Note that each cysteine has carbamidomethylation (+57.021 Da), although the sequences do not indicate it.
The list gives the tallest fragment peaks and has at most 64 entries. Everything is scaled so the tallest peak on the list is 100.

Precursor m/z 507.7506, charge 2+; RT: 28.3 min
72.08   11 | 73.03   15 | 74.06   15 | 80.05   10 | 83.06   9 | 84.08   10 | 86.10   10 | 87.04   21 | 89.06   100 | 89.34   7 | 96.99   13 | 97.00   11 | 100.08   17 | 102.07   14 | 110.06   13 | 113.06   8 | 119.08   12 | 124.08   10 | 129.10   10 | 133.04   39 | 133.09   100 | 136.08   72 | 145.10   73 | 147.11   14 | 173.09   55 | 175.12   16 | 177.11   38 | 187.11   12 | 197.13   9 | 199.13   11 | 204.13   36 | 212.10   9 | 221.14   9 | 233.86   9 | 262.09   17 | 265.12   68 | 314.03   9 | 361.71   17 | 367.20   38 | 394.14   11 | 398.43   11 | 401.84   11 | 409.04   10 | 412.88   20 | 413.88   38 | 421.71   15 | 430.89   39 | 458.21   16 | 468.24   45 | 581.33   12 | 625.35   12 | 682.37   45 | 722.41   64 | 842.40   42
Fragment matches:
147.11  y1 +K
204.13  y2 +G
367.20  y3 +Y
468.24  y4 +T
581.33  y5 +L
682.37  y6 +T
842.40  y7 +C
421.71  y7++
173.09  b2 +AT
129.10  y1-H2O
187.11  y2-NH3
145.10  a2
74.06  T immonium
84.08  K-NH3 immonium
86.10  L/I immonium
133.04  C(cam) immonium
136.08  Y immonium
Sequence: ATCTLTYGK
Estimated probability: 99%
Alternatives: none in contention
Molecular formula: C43H71N11O15S | Monoisotopic mass: 1013.4852 Da | Mass error: +1.4 ppm | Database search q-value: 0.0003 | Protein match: Disco-interacting protein 2 homolog A (Dip2a, Q8BWT5) | Precursor neutral mass: 1013.487 Da | Order not fixed by the main ion series: A1-T2

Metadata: Sample origin: Mus musculus. Sample conditions: medium: heavy lysine (13C6-lysine) diet. Enzymatic digestion was performed using trypsin. Acquisition: HCD on Q Exactive.